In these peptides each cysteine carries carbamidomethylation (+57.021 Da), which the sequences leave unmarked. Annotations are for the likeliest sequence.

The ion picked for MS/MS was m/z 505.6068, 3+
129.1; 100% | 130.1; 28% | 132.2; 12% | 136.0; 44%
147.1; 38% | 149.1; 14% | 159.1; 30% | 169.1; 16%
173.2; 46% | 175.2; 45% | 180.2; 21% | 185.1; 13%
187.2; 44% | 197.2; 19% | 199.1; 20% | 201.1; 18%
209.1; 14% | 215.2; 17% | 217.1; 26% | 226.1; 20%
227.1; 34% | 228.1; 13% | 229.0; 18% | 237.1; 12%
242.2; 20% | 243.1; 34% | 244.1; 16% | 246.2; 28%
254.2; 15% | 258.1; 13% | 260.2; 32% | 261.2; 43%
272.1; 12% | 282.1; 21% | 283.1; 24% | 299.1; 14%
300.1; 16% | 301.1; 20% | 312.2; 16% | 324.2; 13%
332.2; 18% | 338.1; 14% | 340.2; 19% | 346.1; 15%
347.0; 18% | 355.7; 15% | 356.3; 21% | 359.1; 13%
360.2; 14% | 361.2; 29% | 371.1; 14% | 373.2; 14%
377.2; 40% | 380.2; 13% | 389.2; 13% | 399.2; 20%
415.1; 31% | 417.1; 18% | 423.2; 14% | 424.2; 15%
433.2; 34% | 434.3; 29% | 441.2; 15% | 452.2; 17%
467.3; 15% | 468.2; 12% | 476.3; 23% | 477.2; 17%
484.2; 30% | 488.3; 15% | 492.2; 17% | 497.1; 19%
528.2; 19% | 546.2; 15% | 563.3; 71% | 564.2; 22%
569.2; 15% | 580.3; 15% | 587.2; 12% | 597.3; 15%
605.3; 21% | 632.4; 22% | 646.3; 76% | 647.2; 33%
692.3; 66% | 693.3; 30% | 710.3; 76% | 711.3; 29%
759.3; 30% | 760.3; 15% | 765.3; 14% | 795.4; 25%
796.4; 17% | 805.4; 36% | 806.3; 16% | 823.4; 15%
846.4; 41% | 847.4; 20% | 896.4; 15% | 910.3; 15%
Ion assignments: {"y1 +K": 147.1, "y2 +I": 260.2, "y3 +T": 361.2, "y4 +D": 476.3, "y5 +E": 605.3, "y6 +S": 692.3, "y7 +L": 805.4, "y10++ +QPE": 580.3, "b2 +LK": 242.2, "b4 +NQ": 484.2, "b6 +PE": 710.3, "b6++": 355.7, "b7 +L": 823.4, "y1-H2O": 129.1, "y5-H2O": 587.2, "b4-NH3": 467.3, "y6 isotope": 693.3, "b6 isotope": 711.3, "y7 isotope": 806.3}
Ranking: {"LKNQPELSEDTIK": "confident, 99%"}
Molecular formula: C65H111N17O24
Calculated mass: 1513.7988 Da
Explained intensity: 26%
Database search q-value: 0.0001
Residues whose order the peaks leave open: L1-K2, P5-E6

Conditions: The biological material was derived from Escherichia coli. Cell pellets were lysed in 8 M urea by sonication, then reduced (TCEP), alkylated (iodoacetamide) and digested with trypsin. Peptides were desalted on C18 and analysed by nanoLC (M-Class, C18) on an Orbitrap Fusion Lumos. Experimental condition: material: cells. Proteolysis: trypsin. The spectra were recorded on Orbitrap Fusion Lumos. The fragment scans are low resolution (about ±0.5 m/z).